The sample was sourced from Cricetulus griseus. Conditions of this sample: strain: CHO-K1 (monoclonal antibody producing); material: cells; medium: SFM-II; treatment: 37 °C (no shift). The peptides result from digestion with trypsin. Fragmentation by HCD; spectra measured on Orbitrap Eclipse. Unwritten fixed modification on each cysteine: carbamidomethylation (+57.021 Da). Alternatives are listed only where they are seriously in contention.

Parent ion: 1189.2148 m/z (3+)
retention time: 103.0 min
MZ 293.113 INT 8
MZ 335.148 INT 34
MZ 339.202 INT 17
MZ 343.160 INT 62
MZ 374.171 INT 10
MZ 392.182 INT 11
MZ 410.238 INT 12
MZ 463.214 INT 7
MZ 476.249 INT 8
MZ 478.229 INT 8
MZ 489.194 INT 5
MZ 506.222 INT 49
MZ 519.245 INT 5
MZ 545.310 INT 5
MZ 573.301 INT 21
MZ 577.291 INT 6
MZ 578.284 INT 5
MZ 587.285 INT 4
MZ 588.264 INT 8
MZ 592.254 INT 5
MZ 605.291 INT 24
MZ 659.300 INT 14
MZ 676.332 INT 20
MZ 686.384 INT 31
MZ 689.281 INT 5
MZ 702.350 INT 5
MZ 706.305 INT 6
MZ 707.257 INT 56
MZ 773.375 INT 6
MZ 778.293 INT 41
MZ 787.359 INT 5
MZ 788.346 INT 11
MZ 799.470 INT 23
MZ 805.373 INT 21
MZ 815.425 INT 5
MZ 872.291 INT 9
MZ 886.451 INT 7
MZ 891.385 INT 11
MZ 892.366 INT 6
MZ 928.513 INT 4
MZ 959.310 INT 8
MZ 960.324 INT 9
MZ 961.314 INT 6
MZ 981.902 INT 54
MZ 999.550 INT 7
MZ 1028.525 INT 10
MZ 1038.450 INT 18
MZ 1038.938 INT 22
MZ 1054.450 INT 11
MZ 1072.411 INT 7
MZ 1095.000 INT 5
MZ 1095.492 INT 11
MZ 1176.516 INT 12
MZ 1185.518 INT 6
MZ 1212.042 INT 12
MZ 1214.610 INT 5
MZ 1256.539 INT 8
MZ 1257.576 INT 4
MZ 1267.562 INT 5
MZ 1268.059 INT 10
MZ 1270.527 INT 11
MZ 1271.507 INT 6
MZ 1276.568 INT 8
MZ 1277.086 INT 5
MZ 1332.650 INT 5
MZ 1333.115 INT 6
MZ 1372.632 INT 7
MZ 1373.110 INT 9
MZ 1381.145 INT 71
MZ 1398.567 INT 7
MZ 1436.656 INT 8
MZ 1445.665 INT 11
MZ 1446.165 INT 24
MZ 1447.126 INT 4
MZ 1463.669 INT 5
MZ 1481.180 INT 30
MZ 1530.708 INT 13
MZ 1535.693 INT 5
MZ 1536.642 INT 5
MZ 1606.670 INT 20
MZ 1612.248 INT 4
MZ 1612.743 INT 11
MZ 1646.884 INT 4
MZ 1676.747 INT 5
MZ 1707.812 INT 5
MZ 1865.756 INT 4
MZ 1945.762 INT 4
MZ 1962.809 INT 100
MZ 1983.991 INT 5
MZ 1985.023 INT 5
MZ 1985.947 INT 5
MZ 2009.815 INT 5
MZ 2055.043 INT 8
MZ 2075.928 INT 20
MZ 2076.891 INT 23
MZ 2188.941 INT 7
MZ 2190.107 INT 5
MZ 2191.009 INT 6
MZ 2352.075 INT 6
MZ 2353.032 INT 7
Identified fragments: y2 +CR at 335.148 | y5 +PCD at 707.257 | y6 +A at 778.293 | y7 +I at 891.385 | y8 +Y at 1054.450 | y9^2+ +E at 592.254 | y10 +S at 1270.527 | y11 +Q at 1398.567 | y13 +AH at 1606.670 | y16 +SGD at 1865.756 | y17 +P at 1962.809 | y17^2+ at 981.902 | y18 +I at 2075.928 | y18^2+ at 1038.450 | y19 +I at 2188.941 | y19^2+ at 1095.000 | y20 +Y at 2352.075 | y20^2+ at 1176.516 | y21^2+ +A at 1212.042 | y24^2+ +PIQ at 1381.145 | y25^2+ +E at 1445.665 | y26^2+ +A at 1481.180 | y27^2+ +V at 1530.708 | y28^2+ +Y at 1612.248 | y29^2+ +E at 1676.747 | b3 +NVE at 343.160 | b4 +Y at 506.222 | b5 +V at 605.291 | b6 +A at 676.332 | b7 +E at 805.373 | b11 at 1214.610 | y17-17 at 1945.762 | y22-17^2+ at 1267.562 | y24-17^2+ at 1372.632 | y25-18^2+ at 1436.656 | b4-17 at 489.194 | b5-18 at 587.285 | b5-17 at 588.264 | b6-17 at 659.300 | b7-18 at 787.359 | b7-17 at 788.346 | a4 at 478.229 | internal-EY at 293.113 | internal-PIQ at 339.202 | internal-VEY-18 at 374.171 | internal-VEY at 392.182 | internal-PIQA at 410.238 | internal-IQAY at 476.249 | internal-PIQAY at 573.301 | internal-PIQAYI at 686.384 | y19^2+ iso1 at 1095.492 | y22-17^2+ iso1 at 1268.059 | y25^2+ iso1 at 1446.165 | y28^2+ iso1 at 1612.743
Best match: NVEYVAEPIQAYIIPSGDAHQSEYIAPCDCR
Assignment confidence: 99%
PTMs: only the fixed ones
Elemental formula: C155H233N41O52S2
Monoisotopic mass: 3564.6290 Da
Error: -1.8 ppm
Intensity explained: 75%
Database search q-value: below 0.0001
Order taken from the database: N1-V2, P8-Q10, S16-D18, A19-H20, P27-D29, C30-R31